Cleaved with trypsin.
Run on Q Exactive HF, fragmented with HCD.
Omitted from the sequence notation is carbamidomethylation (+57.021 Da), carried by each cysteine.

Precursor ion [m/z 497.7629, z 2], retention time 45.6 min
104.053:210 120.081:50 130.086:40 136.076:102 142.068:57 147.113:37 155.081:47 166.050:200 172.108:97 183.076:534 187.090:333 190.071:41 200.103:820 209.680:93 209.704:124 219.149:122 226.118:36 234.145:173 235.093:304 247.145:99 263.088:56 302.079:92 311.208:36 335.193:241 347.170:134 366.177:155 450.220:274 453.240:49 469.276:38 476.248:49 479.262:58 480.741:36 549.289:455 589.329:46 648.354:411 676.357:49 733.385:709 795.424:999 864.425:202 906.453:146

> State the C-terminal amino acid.
Lysine [K].

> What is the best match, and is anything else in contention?
AQFVVDTSK
Match confidence: 99%

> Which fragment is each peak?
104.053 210 unknown
120.081 50 imm. F
130.086 40 y1-NH3
136.076 102 unknown
142.068 57 unknown
147.113 37 y1
155.081 47 unknown
166.050 200 unknown
172.108 97 a2
183.076 534 b2-NH3
187.090 333 unknown
190.071 41 unknown
200.103 820 b2
209.680 93 unknown
209.704 124 unknown
219.149 122 internal FV-CO
226.118 36 unknown
234.145 173 y2
235.093 304 unknown
247.145 99 internal FV
263.088 56 unknown
302.079 92 unknown
311.208 36 unknown
335.193 241 y3
347.170 134 b3
366.177 155 unknown
450.220 274 y4
453.240 49 y8-H2O++
469.276 38 unknown
476.248 49 unknown
479.262 58 unknown
480.741 36 unknown
549.289 455 y5
589.329 46 unknown
648.354 411 y6
676.357 49 unknown
733.385 709 unknown
795.424 999 y7
864.425 202 unknown
906.453 146 y8-NH3
Probably mixed in: MMGSLETAR, 2+, precursor 498.24. Ions: b2 263.088, y4 476.248, y5 589.329, y7 733.385, y8 864.425